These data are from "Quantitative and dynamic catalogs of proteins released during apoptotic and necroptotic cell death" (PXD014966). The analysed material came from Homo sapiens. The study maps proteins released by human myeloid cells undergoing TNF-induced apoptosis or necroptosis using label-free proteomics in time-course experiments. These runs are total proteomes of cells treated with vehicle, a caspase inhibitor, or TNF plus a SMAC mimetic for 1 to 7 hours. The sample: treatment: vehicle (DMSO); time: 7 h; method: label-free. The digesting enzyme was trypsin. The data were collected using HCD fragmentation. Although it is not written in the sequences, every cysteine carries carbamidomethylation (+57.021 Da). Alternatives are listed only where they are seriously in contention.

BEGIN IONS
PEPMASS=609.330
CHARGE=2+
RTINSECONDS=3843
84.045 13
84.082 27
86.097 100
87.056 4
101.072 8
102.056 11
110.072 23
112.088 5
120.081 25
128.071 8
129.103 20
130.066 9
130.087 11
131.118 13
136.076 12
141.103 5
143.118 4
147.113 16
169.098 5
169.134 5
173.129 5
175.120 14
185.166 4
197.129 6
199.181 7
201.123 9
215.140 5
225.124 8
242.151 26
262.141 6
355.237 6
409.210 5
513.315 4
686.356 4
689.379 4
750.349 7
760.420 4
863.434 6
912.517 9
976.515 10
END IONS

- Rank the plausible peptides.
    IQLINNM(ox)LDK, almost certain, 99%

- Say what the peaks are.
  {"147.113": "y1+", "262.141": "y2+", "750.349": "y6+", "863.434": "y7+", "976.515": "y8+", "242.151": "b2+", "355.237": "b3+", "129.103": "y1-H2O+", "130.087": "y1-NH3+", "912.517": "y8-CH4SO+", "225.124": "b2-NH3+", "84.045": "imm Q-NH3", "84.082": "imm K-NH3", "86.097": "imm L/I", "87.056": "imm N", "101.072": "imm Q"}

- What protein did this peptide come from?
  Phosphoglycerate kinase 1 (PGK1, P00558), residues 221 to 230.

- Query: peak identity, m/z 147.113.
  It is y1+ at m/z 147.113: the last residue (K), charge 1+.

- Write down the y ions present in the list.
  y1, y2, y6, y7 and y8.

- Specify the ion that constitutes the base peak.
  For m/z 86.097, the assignment is imm L/I: the immonium ion of leucine or isoleucine.